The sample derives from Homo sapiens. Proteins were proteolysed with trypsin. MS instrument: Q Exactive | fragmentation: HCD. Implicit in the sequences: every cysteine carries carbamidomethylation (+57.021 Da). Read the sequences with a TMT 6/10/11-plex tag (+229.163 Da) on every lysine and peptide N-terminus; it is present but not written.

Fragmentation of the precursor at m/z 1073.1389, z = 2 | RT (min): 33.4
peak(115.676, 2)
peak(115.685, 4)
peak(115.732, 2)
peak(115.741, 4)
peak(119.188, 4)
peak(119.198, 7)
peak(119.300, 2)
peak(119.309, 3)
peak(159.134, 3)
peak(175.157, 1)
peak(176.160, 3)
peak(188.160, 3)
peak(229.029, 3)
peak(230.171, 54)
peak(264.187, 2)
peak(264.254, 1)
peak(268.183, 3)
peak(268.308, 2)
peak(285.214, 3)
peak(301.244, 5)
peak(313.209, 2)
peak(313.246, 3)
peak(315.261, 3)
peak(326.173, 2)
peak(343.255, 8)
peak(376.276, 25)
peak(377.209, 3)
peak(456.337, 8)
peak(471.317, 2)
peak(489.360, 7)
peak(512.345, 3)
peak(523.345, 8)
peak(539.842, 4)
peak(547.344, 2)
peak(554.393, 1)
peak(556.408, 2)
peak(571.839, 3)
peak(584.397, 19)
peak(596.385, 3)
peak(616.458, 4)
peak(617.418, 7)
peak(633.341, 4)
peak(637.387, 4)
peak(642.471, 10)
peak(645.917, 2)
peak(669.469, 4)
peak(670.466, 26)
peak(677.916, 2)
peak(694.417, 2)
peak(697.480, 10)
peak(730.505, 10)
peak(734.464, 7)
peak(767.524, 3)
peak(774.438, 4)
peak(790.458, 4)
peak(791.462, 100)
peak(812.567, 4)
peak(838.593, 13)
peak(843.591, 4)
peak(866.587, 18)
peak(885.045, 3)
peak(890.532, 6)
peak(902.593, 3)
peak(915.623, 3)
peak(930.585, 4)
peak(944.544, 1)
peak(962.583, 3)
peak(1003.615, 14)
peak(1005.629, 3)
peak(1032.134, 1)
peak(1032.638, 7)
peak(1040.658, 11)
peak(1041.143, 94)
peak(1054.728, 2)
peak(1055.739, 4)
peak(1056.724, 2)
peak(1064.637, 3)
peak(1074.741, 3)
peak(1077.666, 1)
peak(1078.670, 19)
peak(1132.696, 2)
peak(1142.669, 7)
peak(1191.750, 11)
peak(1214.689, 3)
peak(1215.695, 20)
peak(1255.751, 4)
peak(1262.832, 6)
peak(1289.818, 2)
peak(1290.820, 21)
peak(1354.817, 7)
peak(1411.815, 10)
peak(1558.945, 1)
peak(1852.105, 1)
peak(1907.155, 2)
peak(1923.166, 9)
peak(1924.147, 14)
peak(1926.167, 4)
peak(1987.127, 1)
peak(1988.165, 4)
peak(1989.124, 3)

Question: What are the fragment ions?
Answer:
- cleaved tag, 230.171
- PDL internal, 326.173
- y1, 376.276
- b1, 377.209
- y2, 523.345
- b6^2, 571.839
- y3, 637.387
- b2-CH4SO, 670.466
- b8^2, 677.916
- y4, 694.417
- b2, 734.464
- b3-CH4SO, 767.524
- y5-NH3, 774.438
- y5, 791.462
- b4-CH4SO, 866.587
- y12^2, 885.045
- y6, 890.532
- a4, 902.593
- b4, 930.585
- y7, 1003.615
- precursor-CH4SO^2, 1041.143
- precursor-NH3^2, 1064.637
- b6-CH4SO, 1078.670
- b6, 1142.669
- b7-CH4SO, 1191.750
- y9, 1215.695
- b7, 1255.751
- b8-CH4SO, 1290.820
- b8, 1354.817
- y11, 1411.815
- b11-CH4SO, 1558.945

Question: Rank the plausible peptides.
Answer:
#1 M(+15.99)KPVPDLVPGNFK, secure

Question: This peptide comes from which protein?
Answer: Fibrinogen alpha chain (FGA, P02671), residues 226 to 238.

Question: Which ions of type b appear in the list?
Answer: b1, b2, b4, b6, b7 and b8.

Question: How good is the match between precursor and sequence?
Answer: The calculated m/z comes out at 1073.1391, for an error of -0.2 ppm.

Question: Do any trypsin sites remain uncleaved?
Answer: It has none.